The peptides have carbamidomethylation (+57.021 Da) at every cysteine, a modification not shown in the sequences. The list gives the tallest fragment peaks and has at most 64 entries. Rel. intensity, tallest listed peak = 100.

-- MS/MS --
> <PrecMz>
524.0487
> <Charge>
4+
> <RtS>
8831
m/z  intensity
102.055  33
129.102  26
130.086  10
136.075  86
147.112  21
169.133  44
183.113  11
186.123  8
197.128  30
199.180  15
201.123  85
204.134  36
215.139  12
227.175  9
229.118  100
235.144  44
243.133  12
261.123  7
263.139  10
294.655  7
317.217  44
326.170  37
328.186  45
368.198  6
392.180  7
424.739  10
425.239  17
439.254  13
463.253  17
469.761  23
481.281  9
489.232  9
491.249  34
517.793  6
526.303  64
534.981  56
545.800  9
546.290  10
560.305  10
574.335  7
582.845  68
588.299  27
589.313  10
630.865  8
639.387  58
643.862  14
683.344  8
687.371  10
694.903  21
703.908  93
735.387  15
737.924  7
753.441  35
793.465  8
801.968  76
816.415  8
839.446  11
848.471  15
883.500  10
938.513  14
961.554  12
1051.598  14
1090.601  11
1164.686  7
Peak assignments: 102.06 imm. E, 129.10 y1-18, 130.09 y1-17, 136.08 imm. Y, 147.11 y1, 169.13 int PV-28, 186.12 y2-18, 197.13 int PV, 199.18 int LL-28, 201.12 a2, 204.13 y2, 215.14 int EL-28, 227.18 int LL, 229.12 b2, 235.14 int VY-28, 243.13 int EL, 261.12 int YP, 263.14 int VY, 317.22 y3, 326.17 int PVE, 328.19 b3, 392.18 int EVY, 439.25 int PVEL, 463.25 a4, 469.76 y8^2, 489.23 int EVYP, 491.25 b4, 517.79 y9-17^2, 526.30 y9^2, 534.98 y14^3, 546.29 y5, 560.31 a5, 574.34 y10-17^2, 582.85 y10^2, 588.30 b5, 639.39 y11^2, 683.34 y6, 687.37 b6, 694.90 y12-18^2, 703.91 y12^2, 753.44 y13^2, 801.97 y14^2, 816.42 b7, 839.45 y7, 883.50 y15^2, 938.51 y8, 1051.60 y9, 1164.69 y10
Best candidate: VEVYPVELLLVRHNDLGK
Probability correct: 99%
Mods: none; Elemental formula: C96H157N25O27; Error: -1.1 ppm; Intensity explained: 89%; Bond coverage: 15 of 17; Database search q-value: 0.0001; Source protein: Ubiquitin carboxyl-terminal hydrolase 11 (USP11, P51784); Species: Homo sapiens; Order taken from the database: V1-E2, N14-D15

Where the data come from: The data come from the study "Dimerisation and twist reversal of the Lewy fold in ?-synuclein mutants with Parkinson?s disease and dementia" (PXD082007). Biological source: Homo sapiens. Conditions of this sample: material: brain; extract: sarkosyl-insoluble fraction; method: label-free LC-MS/MS, Q Exactive Plus. Protein digestion was performed with trypsin. Fragmented by HCD.